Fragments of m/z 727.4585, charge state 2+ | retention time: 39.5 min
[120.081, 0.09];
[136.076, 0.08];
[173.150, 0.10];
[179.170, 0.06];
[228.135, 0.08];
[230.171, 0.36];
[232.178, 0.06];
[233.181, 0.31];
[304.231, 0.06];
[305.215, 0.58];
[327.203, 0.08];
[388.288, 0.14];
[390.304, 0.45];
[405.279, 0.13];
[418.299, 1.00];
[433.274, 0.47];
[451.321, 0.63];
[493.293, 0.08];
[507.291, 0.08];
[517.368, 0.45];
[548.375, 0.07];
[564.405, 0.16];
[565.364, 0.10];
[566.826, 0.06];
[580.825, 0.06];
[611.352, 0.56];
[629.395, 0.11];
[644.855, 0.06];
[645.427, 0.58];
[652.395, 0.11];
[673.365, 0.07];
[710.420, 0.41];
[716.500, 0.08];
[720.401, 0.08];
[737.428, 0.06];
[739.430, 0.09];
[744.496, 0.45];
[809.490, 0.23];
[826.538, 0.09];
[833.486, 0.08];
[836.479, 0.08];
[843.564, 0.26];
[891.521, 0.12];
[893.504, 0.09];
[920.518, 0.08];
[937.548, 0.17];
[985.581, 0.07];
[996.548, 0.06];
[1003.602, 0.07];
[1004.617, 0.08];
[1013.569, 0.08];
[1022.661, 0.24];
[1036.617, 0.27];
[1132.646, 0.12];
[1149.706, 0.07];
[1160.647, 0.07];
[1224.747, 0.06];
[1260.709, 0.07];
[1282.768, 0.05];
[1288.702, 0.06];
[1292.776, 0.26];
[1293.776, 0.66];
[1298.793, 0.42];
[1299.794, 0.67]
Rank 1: (+304.21)-IVQVVC(+57.02)K(+304.21), probability 0.99
Elemental formula: C53[13C]14H118N12[15N]4O16S; Precursor mass error: +2.8 ppm; Bonds covered: 6 of 6; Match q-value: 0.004; Protein: Chloride intracellular channel protein 1 (CLIC1, O00299); Protein positions: 186-192; Taxon: Homo sapiens
Peak assignments: internal-VQ 228.135, tag ion 305.215, internal-VQV 327.203, a1 390.304, b1 418.299, y1 451.321, b2 517.368, y2 611.352, b3 645.427, y3 710.420, a4 716.500, b4 744.496, y4 809.490, b5-NH3 826.538, b5 843.564, y5-NH3 920.518, y5 937.548, b6-H2O 985.581, b6 1003.602, y6 1036.617

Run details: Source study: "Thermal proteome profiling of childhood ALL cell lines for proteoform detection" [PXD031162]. Organism: Homo sapiens. Sample conditions: material: cells; health: childhood B cell precursor acute lymphoblastic leukemia; extract: soluble protein after heat treatment; fraction: 56. The protease here was trypsin. The instrument was Q Exactive HF, and the fragmentation method was HCD.